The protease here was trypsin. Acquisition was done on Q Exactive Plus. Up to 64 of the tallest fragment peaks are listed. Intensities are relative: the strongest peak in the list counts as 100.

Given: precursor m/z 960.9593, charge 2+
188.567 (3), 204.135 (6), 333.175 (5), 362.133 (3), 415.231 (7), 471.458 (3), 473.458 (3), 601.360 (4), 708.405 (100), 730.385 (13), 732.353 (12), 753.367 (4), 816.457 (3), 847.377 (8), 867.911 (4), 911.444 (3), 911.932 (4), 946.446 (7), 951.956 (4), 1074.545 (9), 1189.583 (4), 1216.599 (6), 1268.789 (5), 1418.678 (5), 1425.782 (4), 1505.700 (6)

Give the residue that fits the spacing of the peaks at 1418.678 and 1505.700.
A gap of 87.022 fits serine (S), residue mass 87.032.

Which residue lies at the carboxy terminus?
Lysine (K)

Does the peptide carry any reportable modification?
Affirmative: deamidation on N8.

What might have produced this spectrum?
1. VSTGASSN(+0.98)AAKVDGPSSAEGK (high)

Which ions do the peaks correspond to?
204.14 = y2, 333.18 = y3, 732.35 = y8, 753.37 = y16++, 847.38 = b10, 867.91 = y19++, 911.44 = y20++, 946.45 = y10, 951.96 = p-H2O++, 1074.55 = b12, 1189.58 = b13, 1216.60 = y13, 1418.68 = y15, 1505.70 = y16